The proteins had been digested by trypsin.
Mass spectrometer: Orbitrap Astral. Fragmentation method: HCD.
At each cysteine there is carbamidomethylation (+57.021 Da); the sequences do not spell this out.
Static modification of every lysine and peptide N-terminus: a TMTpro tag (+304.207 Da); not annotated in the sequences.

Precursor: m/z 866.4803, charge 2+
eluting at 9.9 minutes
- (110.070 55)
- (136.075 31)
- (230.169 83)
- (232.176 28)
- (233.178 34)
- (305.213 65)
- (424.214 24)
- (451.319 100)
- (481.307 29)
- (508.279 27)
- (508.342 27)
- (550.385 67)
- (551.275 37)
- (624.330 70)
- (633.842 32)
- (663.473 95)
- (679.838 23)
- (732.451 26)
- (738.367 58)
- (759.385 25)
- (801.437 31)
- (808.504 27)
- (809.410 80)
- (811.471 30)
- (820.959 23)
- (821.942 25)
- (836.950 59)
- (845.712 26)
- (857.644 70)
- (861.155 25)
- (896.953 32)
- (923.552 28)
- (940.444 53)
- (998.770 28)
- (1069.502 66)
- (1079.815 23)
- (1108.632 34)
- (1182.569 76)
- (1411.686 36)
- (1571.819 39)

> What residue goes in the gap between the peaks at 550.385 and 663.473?
The distance between the peaks is 113.088, which fits the residue mass of leucine or isoleucine (L/I), 113.084.

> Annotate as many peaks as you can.
y_1 = 451.32; y_2 = 550.39; y_3 = 663.47; y_5 = 923.55; y_7 = 1108.63; b_3 = 624.33; b_4 = 738.37; b_5 = 809.41; b_6 = 940.44; b_7 = 1069.50; b_8 = 1182.57; a_2 = 481.31; tag ion = 305.21

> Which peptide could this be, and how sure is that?
GFDNAMELVK [99%]

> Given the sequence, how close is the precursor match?
The calculated m/z comes out at 866.4834, for an error of -3.6 ppm.

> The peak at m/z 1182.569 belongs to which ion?
That's b_8 at m/z 1182.569, in other words the first 8 residues (GFDNAMEL), charge 1+.

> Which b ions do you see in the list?
b3, b4, b5, b6, b7 and b8.

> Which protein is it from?
FYVE, RhoGEF and PH domain-containing protein 4 (FGD4, Q96M96), residues 305 to 314.